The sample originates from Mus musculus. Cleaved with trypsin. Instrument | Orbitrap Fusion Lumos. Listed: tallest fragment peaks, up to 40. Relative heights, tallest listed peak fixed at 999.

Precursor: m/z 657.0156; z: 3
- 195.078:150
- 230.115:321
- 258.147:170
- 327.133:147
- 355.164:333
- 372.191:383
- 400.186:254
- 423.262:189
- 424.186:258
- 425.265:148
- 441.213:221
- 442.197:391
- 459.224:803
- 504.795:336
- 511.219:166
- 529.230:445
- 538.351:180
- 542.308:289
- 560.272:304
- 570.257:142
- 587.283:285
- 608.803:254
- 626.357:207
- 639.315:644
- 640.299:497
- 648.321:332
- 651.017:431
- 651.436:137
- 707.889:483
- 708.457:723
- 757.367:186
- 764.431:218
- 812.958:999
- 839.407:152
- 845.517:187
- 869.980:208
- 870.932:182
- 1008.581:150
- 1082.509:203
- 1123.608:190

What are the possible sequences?
ETNPLYKDYHGLIHIR (near certain)

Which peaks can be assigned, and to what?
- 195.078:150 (unassigned)
- 230.115:321 (unassigned)
- 258.147:170 (unassigned)
- 327.133:147 (b3-H2O)
- 355.164:333 (unassigned)
- 372.191:383 (unassigned)
- 400.186:254 (unassigned)
- 423.262:189 (y7^2)
- 424.186:258 (b4-H2O)
- 425.265:148 (y3)
- 441.213:221 (unassigned)
- 442.197:391 (b4)
- 459.224:803 (unassigned)
- 504.795:336 (y8^2)
- 511.219:166 (unassigned)
- 529.230:445 (unassigned)
- 538.351:180 (y4)
- 542.308:289 (y13^3)
- 560.272:304 (unassigned)
- 570.257:142 (int. YKDY)
- 587.283:285 (unassigned)
- 608.803:254 (unassigned)
- 626.357:207 (y10^2)
- 639.315:644 (unassigned)
- 640.299:497 (unassigned)
- 648.321:332 (unassigned)
- 651.017:431 (precursor-H2O^3)
- 651.436:137 (y5)
- 707.889:483 (y11^2)
- 708.457:723 (y6)
- 757.367:186 (unassigned)
- 764.431:218 (y12^2)
- 812.958:999 (y13^2)
- 839.407:152 (unassigned)
- 845.517:187 (y7)
- 869.980:208 (y14^2)
- 870.932:182 (unassigned)
- 1008.581:150 (y8)
- 1082.509:203 (unassigned)
- 1123.608:190 (y9)